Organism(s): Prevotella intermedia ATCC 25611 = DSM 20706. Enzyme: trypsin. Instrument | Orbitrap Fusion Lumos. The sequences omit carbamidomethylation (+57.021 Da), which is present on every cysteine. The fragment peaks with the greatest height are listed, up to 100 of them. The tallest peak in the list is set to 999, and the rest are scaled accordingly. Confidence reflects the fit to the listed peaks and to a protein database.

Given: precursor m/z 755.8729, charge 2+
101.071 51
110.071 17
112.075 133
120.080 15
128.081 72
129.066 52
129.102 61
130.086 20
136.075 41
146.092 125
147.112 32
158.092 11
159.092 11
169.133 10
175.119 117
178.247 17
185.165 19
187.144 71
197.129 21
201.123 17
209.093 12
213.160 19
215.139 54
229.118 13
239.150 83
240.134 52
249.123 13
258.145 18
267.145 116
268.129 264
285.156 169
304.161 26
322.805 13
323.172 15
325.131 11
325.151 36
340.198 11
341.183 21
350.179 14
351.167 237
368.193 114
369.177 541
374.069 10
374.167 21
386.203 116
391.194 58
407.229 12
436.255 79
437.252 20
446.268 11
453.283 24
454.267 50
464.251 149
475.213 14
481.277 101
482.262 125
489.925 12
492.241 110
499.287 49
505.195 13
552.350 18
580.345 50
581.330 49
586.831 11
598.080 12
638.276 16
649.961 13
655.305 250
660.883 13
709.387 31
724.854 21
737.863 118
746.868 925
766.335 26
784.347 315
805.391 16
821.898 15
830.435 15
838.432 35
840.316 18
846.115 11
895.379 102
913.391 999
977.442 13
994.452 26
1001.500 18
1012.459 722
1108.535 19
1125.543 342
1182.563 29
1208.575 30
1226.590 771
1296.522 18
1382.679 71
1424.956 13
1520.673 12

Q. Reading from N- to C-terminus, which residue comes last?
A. It is arginine (R).

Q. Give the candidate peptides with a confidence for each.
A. QK[Formyl]TLVEEYTSER
Posterior probability: 90%

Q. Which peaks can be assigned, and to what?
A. [(101.071, "a1"), (136.075, "immonium Y"), (158.092, "y1-NH3"), (175.119, "y1"), (185.165, "int LV-CO"), (187.144, "int TL-CO"), (197.129, "int TL-H2O"), (201.123, "int VE-CO"), (213.160, "int LV"), (215.139, "int TL"), (229.118, "int VE"), (240.134, "int K[Formyl]T-H2O"), (258.145, "int K[Formyl]T"), (267.145, "b2-H2O"), (268.129, "b2-NH3"), (285.156, "b2"), (304.161, "y2"), (368.193, "b3-H2O"), (369.177, "b3-NH3"), (374.167, "y3-NH3"), (386.203, "b3"), (391.194, "y3"), (475.213, "y4-NH3"), (481.277, "b4-H2O"), (482.262, "b4-NH3"), (492.241, "y4"), (499.287, "b4"), (580.345, "b5-H2O"), (581.330, "b5-NH3"), (638.276, "y5-NH3"), (655.305, "y5"), (709.387, "b6-H2O"), (746.868, "parent-H2O²⁺"), (766.335, "y6-H2O"), (784.347, "y6"), (838.432, "b7-H2O"), (895.379, "y7-H2O"), (913.391, "y7"), (994.452, "y8-H2O"), (1001.500, "b8-H2O"), (1012.459, "y8"), (1125.543, "y9"), (1208.575, "y10-H2O"), (1226.590, "y10"), (1382.679, "y11")]

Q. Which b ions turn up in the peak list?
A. b2, b3 and b4.